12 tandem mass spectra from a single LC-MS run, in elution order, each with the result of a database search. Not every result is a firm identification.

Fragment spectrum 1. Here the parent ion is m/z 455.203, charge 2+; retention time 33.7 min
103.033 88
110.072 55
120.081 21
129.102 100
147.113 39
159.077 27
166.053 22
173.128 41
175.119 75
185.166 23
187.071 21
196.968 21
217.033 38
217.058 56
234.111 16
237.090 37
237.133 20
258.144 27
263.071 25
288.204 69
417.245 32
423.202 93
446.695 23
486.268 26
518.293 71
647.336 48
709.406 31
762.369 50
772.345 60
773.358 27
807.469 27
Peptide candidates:
#1 M[+15.9949]DETEIR | near certain
Formula: C35H60N10O16S
Explained intensity: 37%
Order taken from the database: none
Marked peaks:
103.033 88 n/a
110.072 55 n/a
120.081 21 n/a
129.102 100 n/a
147.113 39 n/a
159.077 27 n/a
166.053 22 n/a
173.128 41 n/a
175.119 75 y1+
185.166 23 n/a
187.071 21 n/a
196.968 21 n/a
217.033 38 n/a
217.058 56 n/a
234.111 16 n/a
237.090 37 n/a
237.133 20 n/a
258.144 27 n/a
263.071 25 b2+
288.204 69 y2+
417.245 32 y3+
423.202 93 precursor-CH4SO++
446.695 23 precursor-NH3++
486.268 26 n/a
518.293 71 y4+
647.336 48 y5+
709.406 31 n/a
762.369 50 y6+
772.345 60 n/a
773.358 27 n/a
807.469 27 n/a

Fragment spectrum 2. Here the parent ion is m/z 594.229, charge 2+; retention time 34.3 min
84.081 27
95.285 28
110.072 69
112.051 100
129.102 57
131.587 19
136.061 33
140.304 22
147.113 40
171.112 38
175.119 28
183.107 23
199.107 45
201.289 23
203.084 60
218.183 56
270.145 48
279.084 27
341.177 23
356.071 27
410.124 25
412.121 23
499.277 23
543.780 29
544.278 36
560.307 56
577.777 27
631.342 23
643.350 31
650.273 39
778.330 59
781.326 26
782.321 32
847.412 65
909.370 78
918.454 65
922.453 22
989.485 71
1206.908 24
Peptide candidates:
#1 M[+15.9949]MMQSGESDR | toss-up
#2 MM[+15.9949]MQSGESDR | toss-up
Marked peaks, taking the likeliest candidate:
84.081 27 n/a
95.285 28 n/a
110.072 69 n/a
112.051 100 n/a
129.102 57 n/a
131.587 19 n/a
136.061 33 n/a
140.304 22 n/a
147.113 40 n/a
171.112 38 n/a
175.119 28 y1+
183.107 23 n/a
199.107 45 n/a
201.289 23 n/a
203.084 60 n/a
218.183 56 n/a
270.145 48 n/a
279.084 27 b2+
341.177 23 n/a
356.071 27 n/a
410.124 25 b3+
412.121 23 n/a
499.277 23 n/a
543.780 29 n/a
544.278 36 n/a
560.307 56 n/a
577.777 27 n/a
631.342 23 n/a
643.350 31 n/a
650.273 39 y6+
778.330 59 y7+
781.326 26 n/a
782.321 32 n/a
847.412 65 n/a
909.370 78 y8+
918.454 65 n/a
922.453 22 n/a
989.485 71 n/a
1206.908 24 n/a

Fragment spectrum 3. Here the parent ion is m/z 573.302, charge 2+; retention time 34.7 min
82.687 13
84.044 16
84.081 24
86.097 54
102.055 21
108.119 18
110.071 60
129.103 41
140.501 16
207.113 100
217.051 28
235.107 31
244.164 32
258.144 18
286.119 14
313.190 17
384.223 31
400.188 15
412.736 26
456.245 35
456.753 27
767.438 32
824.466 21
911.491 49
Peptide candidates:
#1 SFSGPGGPSKPK | very likely
Formula: C51H80N14O16
Explained intensity: 63%
Order taken from the database: S1-F2, P5-K10, P11-K12
Marked peaks:
82.687 13 n/a
84.044 16 n/a
84.081 24 imm. K-NH3
86.097 54 n/a
102.055 21 n/a
108.119 18 n/a
110.071 60 n/a
129.103 41 y1-H2O+
140.501 16 n/a
207.113 100 a2+
217.051 28 n/a
235.107 31 b2+
244.164 32 y2+
258.144 18 n/a
286.119 14 n/a
313.190 17 internal PSK
384.223 31 y8++
400.188 15 n/a
412.736 26 y9++
456.245 35 y10++
456.753 27 y10++ isotope
767.438 32 y8+
824.466 21 y9+
911.491 49 y10+

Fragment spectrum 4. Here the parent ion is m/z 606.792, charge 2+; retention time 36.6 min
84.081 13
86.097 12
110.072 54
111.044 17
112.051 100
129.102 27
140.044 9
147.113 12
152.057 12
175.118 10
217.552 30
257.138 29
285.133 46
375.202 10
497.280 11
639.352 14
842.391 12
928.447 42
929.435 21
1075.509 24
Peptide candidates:
#1 HFSSDAAPQPR | near certain
Formula: C52H77N17O17
Explained intensity: 50%
Order taken from the database: S3-D5, P8-P10
Marked peaks:
84.081 13 n/a
86.097 12 n/a
110.072 54 imm. H
111.044 17 n/a
112.051 100 n/a
129.102 27 n/a
140.044 9 n/a
147.113 12 n/a
152.057 12 n/a
175.118 10 y1+
217.552 30 n/a
257.138 29 a2+
285.133 46 b2+
375.202 10 n/a
497.280 11 y4+
639.352 14 y6+
842.391 12 n/a
928.447 42 y9+
929.435 21 y9+ isotope
1075.509 24 y10+

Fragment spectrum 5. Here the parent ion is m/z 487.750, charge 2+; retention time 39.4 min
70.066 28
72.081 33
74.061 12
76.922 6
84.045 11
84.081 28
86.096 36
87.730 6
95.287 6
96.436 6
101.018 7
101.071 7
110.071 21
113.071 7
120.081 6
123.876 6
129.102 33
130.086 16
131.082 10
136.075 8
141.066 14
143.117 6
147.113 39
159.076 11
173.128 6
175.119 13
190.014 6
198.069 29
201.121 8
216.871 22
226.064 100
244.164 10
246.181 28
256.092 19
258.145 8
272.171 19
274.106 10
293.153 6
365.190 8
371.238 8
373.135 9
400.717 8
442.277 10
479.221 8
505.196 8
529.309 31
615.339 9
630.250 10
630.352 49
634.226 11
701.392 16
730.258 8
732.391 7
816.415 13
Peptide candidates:
#1 GTDATSAVPR | near certain
Formula: C39H67N13O16
Explained intensity: 35%
Order taken from the database: G1-T2
Marked peaks:
70.066 28 imm. P
72.081 33 imm. V
74.061 12 imm. T
76.922 6 n/a
84.045 11 n/a
84.081 28 n/a
86.096 36 n/a
87.730 6 n/a
95.287 6 n/a
96.436 6 n/a
101.018 7 n/a
101.071 7 n/a
110.071 21 n/a
113.071 7 n/a
120.081 6 n/a
123.876 6 n/a
129.102 33 n/a
130.086 16 n/a
131.082 10 a2+
136.075 8 n/a
141.066 14 b2-H2O+
143.117 6 n/a
147.113 39 n/a
159.076 11 b2+
173.128 6 n/a
175.119 13 y1+
190.014 6 n/a
198.069 29 n/a
201.121 8 n/a
216.871 22 n/a
226.064 100 n/a
244.164 10 n/a
246.181 28 n/a
256.092 19 b3-H2O+
258.145 8 internal SAV
272.171 19 y2+
274.106 10 b3+
293.153 6 n/a
365.190 8 n/a
371.238 8 y3+
373.135 9 n/a
400.717 8 n/a
442.277 10 y4+
479.221 8 n/a
505.196 8 n/a
529.309 31 y5+
615.339 9 n/a
630.250 10 n/a
630.352 49 y6+
634.226 11 n/a
701.392 16 y7+
730.258 8 n/a
732.391 7 n/a
816.415 13 y8+

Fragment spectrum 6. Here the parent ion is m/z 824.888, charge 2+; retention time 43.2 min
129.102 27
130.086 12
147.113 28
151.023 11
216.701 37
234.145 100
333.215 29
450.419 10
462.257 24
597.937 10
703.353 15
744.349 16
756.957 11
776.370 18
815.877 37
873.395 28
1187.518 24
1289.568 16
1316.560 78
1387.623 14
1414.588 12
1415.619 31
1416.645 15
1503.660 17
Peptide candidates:
#1 EDRETLEGQEEVSK | very likely
Formula: C66H109N19O30
Explained intensity: 78%
Order taken from the database: E1-L6, G8-E10
Marked peaks:
129.102 27 y1-H2O+
130.086 12 y1-NH3+
147.113 28 y1+
151.023 11 n/a
216.701 37 n/a
234.145 100 y2+
333.215 29 y3+
450.419 10 n/a
462.257 24 y4+
597.937 10 n/a
703.353 15 n/a
744.349 16 b6+
756.957 11 n/a
776.370 18 y7+
815.877 37 precursor-H2O++
873.395 28 b7+
1187.518 24 b10+
1289.568 16 n/a
1316.560 78 b11+
1387.623 14 a12+
1414.588 12 n/a
1415.619 31 b12+
1416.645 15 b12+ isotope
1503.660 17 n/a

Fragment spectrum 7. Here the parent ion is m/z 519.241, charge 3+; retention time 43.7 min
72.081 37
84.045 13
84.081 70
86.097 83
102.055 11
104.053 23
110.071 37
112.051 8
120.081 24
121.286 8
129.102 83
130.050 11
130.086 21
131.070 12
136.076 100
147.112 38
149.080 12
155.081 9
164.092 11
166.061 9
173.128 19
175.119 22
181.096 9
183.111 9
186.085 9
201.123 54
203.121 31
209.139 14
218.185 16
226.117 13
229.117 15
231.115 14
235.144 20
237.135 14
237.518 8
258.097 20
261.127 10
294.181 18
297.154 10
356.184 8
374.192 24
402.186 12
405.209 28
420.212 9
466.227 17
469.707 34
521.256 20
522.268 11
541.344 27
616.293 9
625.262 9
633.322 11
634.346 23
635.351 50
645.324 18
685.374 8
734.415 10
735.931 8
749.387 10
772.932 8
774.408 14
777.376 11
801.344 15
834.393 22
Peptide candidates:
#1 MKDSYPGGSIDSGNK | very likely
Formula: C64H102N18O25S
Explained intensity: 39%
Order taken from the database: M1-Y5, G8-S9, I10-D11, S12-N14
Marked peaks:
72.081 37 n/a
84.045 13 n/a
84.081 70 imm. K-NH3
86.097 83 imm. L/I
102.055 11 n/a
104.053 23 imm. M
110.071 37 n/a
112.051 8 n/a
120.081 24 n/a
121.286 8 n/a
129.102 83 y1-H2O+
130.050 11 n/a
130.086 21 y1-NH3+
131.070 12 n/a
136.076 100 imm. Y
147.112 38 y1+
149.080 12 n/a
155.081 9 n/a
164.092 11 n/a
166.061 9 n/a
173.128 19 n/a
175.119 22 n/a
181.096 9 n/a
183.111 9 n/a
186.085 9 n/a
201.123 54 n/a
203.121 31 n/a
209.139 14 n/a
218.185 16 n/a
226.117 13 n/a
229.117 15 n/a
231.115 14 n/a
235.144 20 n/a
237.135 14 n/a
237.518 8 n/a
258.097 20 n/a
261.127 10 n/a
294.181 18 n/a
297.154 10 n/a
356.184 8 n/a
374.192 24 n/a
402.186 12 n/a
405.209 28 y4+
420.212 9 n/a
466.227 17 y10++
469.707 34 n/a
521.256 20 n/a
522.268 11 n/a
541.344 27 n/a
616.293 9 y6-NH3+
625.262 9 b5+
633.322 11 y6+
634.346 23 n/a
635.351 50 n/a
645.324 18 n/a
685.374 8 n/a
734.415 10 n/a
735.931 8 n/a
749.387 10 n/a
772.932 8 n/a
774.408 14 n/a
777.376 11 y8+
801.344 15 n/a
834.393 22 y9+

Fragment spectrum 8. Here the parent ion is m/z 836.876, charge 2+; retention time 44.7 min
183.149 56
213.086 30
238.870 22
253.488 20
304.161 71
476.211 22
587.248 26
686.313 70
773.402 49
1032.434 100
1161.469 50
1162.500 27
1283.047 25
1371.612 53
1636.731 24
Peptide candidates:
#1 ETAPLEGDQQQGDER | very likely
Formula: C66H105N21O30
Explained intensity: 65%
Order taken from the database: E1-A3, P4-L5, G7-Q11, G12-D13, E14-R15
Marked peaks:
183.149 56 n/a
213.086 30 b2-H2O+
238.870 22 n/a
253.488 20 n/a
304.161 71 y2+
476.211 22 y4+
587.248 26 y5-NH3+
686.313 70 y12++
773.402 49 n/a
1032.434 100 y9+
1161.469 50 y10+
1162.500 27 n/a
1283.047 25 n/a
1371.612 53 y12+
1636.731 24 n/a

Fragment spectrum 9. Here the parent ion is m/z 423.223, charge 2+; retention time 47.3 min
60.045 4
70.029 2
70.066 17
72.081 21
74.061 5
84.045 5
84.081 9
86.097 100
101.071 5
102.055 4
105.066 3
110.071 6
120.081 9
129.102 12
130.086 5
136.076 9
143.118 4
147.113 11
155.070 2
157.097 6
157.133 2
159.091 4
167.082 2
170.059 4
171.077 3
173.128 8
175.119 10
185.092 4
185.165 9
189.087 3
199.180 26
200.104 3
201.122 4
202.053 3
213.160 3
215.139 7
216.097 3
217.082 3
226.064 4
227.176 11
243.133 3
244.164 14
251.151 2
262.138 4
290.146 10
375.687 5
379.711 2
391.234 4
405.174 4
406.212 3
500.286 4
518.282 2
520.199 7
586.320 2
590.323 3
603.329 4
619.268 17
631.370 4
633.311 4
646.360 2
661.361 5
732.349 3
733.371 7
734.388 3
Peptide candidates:
#1 LLVDDDR | near certain
Formula: C35H60N10O14
Explained intensity: 46%
Order taken from the database: none
Marked peaks:
60.045 4 n/a
70.029 2 n/a
70.066 17 n/a
72.081 21 imm. V
74.061 5 n/a
84.045 5 n/a
84.081 9 n/a
86.097 100 imm. L/I
101.071 5 n/a
102.055 4 n/a
105.066 3 n/a
110.071 6 n/a
120.081 9 n/a
129.102 12 n/a
130.086 5 n/a
136.076 9 n/a
143.118 4 n/a
147.113 11 n/a
155.070 2 n/a
157.097 6 n/a
157.133 2 n/a
159.091 4 n/a
167.082 2 n/a
170.059 4 n/a
171.077 3 n/a
173.128 8 n/a
175.119 10 y1+
185.092 4 n/a
185.165 9 internal LV-CO
189.087 3 n/a
199.180 26 a2+
200.104 3 n/a
201.122 4 n/a
202.053 3 n/a
213.160 3 internal LV
215.139 7 n/a
216.097 3 n/a
217.082 3 n/a
226.064 4 n/a
227.176 11 b2+
243.133 3 n/a
244.164 14 n/a
251.151 2 n/a
262.138 4 n/a
290.146 10 y2+
375.687 5 n/a
379.711 2 n/a
391.234 4 n/a
405.174 4 y3+
406.212 3 n/a
500.286 4 n/a
518.282 2 n/a
520.199 7 y4+
586.320 2 n/a
590.323 3 n/a
603.329 4 n/a
619.268 17 y5+
631.370 4 n/a
633.311 4 n/a
646.360 2 n/a
661.361 5 n/a
732.349 3 y6+
733.371 7 n/a
734.388 3 n/a

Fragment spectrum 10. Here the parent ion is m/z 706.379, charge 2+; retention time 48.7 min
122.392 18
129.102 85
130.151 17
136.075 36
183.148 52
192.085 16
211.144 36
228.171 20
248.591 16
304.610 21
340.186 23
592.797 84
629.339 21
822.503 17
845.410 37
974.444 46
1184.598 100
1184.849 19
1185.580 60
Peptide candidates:
#1 KVPLESESVNPGR | very likely
Formula: C60H102N18O21
Explained intensity: 51%
Order taken from the database: K1-V2, P3-L4, S6-E7, S8-R13
Marked peaks:
122.392 18 n/a
129.102 85 n/a
130.151 17 n/a
136.075 36 n/a
183.148 52 n/a
192.085 16 n/a
211.144 36 b2-NH3+
228.171 20 b2+
248.591 16 n/a
304.610 21 n/a
340.186 23 internal PLE
592.797 84 y11++
629.339 21 y6+
822.503 17 n/a
845.410 37 y8+
974.444 46 y9+
1184.598 100 y11+
1184.849 19 n/a
1185.580 60 n/a

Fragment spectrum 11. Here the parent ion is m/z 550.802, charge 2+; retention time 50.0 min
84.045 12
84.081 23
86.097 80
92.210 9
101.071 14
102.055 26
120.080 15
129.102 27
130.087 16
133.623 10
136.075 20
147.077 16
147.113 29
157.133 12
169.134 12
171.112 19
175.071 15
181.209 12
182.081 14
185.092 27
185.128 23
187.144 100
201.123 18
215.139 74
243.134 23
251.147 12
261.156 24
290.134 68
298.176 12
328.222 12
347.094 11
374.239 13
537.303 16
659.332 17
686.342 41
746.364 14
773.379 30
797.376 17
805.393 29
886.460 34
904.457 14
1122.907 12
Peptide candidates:
#1 TLLSPQDGAAK | very likely
Formula: C47H81N13O17
Explained intensity: 54%
Order taken from the database: T1-L2, P5-A10
Marked peaks:
84.045 12 imm. Q-NH3
84.081 23 imm. K-NH3
86.097 80 imm. L/I
92.210 9 n/a
101.071 14 imm. Q
102.055 26 n/a
120.080 15 n/a
129.102 27 y1-H2O+
130.087 16 y1-NH3+
133.623 10 n/a
136.075 20 n/a
147.077 16 n/a
147.113 29 y1+
157.133 12 n/a
169.134 12 n/a
171.112 19 n/a
175.071 15 n/a
181.209 12 n/a
182.081 14 n/a
185.092 27 internal SP
185.128 23 n/a
187.144 100 a2+
201.123 18 y2-NH3+
215.139 74 b2+
243.134 23 n/a
251.147 12 n/a
261.156 24 n/a
290.134 68 n/a
298.176 12 internal LSP
328.222 12 b3+
347.094 11 n/a
374.239 13 n/a
537.303 16 n/a
659.332 17 n/a
686.342 41 y7+
746.364 14 n/a
773.379 30 y8+
797.376 17 n/a
805.393 29 n/a
886.460 34 y9+
904.457 14 n/a
1122.907 12 n/a

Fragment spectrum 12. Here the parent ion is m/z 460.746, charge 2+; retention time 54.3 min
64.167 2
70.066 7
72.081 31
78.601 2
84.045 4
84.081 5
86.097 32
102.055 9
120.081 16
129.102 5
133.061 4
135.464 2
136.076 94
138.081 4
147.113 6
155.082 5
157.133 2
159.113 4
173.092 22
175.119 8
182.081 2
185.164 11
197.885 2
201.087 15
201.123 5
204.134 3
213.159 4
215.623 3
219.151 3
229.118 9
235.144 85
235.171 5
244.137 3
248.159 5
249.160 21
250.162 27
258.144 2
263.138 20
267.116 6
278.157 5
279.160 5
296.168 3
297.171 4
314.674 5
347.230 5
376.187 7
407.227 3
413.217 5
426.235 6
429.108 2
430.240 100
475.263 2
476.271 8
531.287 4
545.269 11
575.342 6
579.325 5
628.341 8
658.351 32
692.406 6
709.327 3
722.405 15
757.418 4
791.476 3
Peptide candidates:
#1 YVLDPSAR | near certain
Formula: C41H65N11O13
Explained intensity: 61%
Order taken from the database: P5-A7
Marked peaks:
64.167 2 n/a
70.066 7 imm. P
72.081 31 imm. V
78.601 2 n/a
84.045 4 n/a
84.081 5 n/a
86.097 32 imm. L/I
102.055 9 n/a
120.081 16 n/a
129.102 5 n/a
133.061 4 n/a
135.464 2 n/a
136.076 94 imm. Y
138.081 4 n/a
147.113 6 n/a
155.082 5 n/a
157.133 2 n/a
159.113 4 n/a
173.092 22 n/a
175.119 8 y1+
182.081 2 n/a
185.164 11 internal VL-CO
197.885 2 n/a
201.087 15 n/a
201.123 5 internal LD-CO
204.134 3 n/a
213.159 4 internal VL
215.623 3 y4++
219.151 3 n/a
229.118 9 internal LD
235.144 85 a2+
235.171 5 n/a
244.137 3 n/a
248.159 5 n/a
249.160 21 n/a
250.162 27 n/a
258.144 2 n/a
263.138 20 b2+
267.116 6 n/a
278.157 5 n/a
279.160 5 n/a
296.168 3 n/a
297.171 4 n/a
314.674 5 n/a
347.230 5 n/a
376.187 7 n/a
407.227 3 n/a
413.217 5 y4-NH3+
426.235 6 n/a
429.108 2 n/a
430.240 100 y4+
475.263 2 n/a
476.271 8 n/a
531.287 4 n/a
545.269 11 y5+
575.342 6 n/a
579.325 5 n/a
628.341 8 n/a
658.351 32 y6+
692.406 6 n/a
709.327 3 n/a
722.405 15 n/a
757.418 4 y7+
791.476 3 n/a

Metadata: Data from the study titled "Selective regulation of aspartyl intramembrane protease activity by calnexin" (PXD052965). Species sampled: Mus musculus. Sample conditions: material: testis; treatment: immunoprecipitation with anti-SPPL2c beads; extract: 0.5% DDM lysate, on-bead tryptic digest. Protease used: trypsin. Acquired on Q Exactive HF.